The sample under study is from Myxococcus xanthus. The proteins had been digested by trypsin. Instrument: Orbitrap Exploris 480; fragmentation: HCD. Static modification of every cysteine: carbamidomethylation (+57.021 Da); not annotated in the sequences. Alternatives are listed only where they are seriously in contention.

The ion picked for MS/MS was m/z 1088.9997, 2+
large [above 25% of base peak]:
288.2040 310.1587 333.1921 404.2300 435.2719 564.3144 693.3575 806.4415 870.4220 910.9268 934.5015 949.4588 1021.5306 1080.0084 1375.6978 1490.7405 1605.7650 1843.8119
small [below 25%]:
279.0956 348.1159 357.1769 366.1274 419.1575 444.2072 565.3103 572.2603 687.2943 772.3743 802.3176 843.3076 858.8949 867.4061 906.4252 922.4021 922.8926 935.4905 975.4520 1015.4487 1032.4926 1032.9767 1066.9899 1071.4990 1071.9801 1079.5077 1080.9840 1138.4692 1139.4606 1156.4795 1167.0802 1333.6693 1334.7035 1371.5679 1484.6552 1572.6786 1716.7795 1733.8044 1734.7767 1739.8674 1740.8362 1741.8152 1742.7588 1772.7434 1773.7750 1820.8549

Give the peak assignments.
288.2040 y(2) +IR
435.2719 y(3) +F
564.3144 y(4) +E
693.3575 y(5) +E
806.4415 y(6) +I
934.5015 y(7) +Q
1021.5306 y(8) +S
1375.6978 y(9) +K(+226.08)
1490.7405 y(10) +D
1605.7650 y(11) +D
1733.8044 y(12) +Q
867.4061 y(12)^2+
1820.8549 y(13) +S
910.9268 y(13)^2+
975.4520 y(14)^2+ +E
357.1769 b(3) +LNE
444.2072 b(4) +S
572.2603 b(5) +Q
687.2943 b(6) +D
802.3176 b(7) +D
1156.4795 b(8) +K(+226.08)
1371.5679 b(10) +SQ
1484.6552 b(11) +I
1742.7588 b(13) +EE
1716.7795 y(12)-NH3
858.8949 y(12)-NH3^2+
1138.4692 b(8)-H2O
1139.4606 b(8)-NH3
1080.0084 precursor-H2O^2+

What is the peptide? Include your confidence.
{"LNESQDDK(+226.08)SQIEEFIR": 0.90}

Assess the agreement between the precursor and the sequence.
Calculated m/z: 1089.0126; error: -11.8 ppm.